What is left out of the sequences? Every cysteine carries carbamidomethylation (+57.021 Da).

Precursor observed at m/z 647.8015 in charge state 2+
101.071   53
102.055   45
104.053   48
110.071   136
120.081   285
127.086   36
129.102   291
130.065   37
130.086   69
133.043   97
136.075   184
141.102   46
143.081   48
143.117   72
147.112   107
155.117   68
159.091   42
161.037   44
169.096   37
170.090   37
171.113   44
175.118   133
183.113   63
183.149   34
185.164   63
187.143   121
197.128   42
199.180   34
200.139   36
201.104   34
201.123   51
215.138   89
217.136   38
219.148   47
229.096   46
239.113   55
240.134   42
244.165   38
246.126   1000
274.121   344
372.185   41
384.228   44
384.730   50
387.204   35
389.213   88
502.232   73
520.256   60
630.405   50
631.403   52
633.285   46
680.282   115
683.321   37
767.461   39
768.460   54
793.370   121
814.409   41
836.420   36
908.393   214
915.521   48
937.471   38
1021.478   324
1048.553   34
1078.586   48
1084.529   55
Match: CIIDICMNQK (almost certain)
PTMs: only the fixed ones; Formula: C52H91N15O17S3; Monoisotopic mass: 1293.5880 Da; Precursor error: +0.4 ppm; Explained intensity: 52%; Bond coverage: 7 of 9; Measured neutral mass: 1293.588 Da
Assigned peaks: 147.112: y(1) +K, 389.213: y(3) +NQ, 520.256: y(4) +M, 680.282: y(5) +C, 793.370: y(6) +I, 908.393: y(7) +D, 1021.478: y(8) +I, 274.121: b(2) +CI, 387.204: b(3) +I, 502.232: b(4) +D, 129.102: y(1)-H2O, 130.086: y(1)-NH3, 372.185: y(3)-NH3, 133.043: a(1), 246.126: a(2), 101.071: imm. Q, 104.053: imm. M

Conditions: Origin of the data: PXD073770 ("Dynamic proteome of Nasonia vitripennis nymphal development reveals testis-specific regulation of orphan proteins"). Sample origin: Nasonia vitripennis. enzyme=trypsin. Data acquired on Q Exactive HF.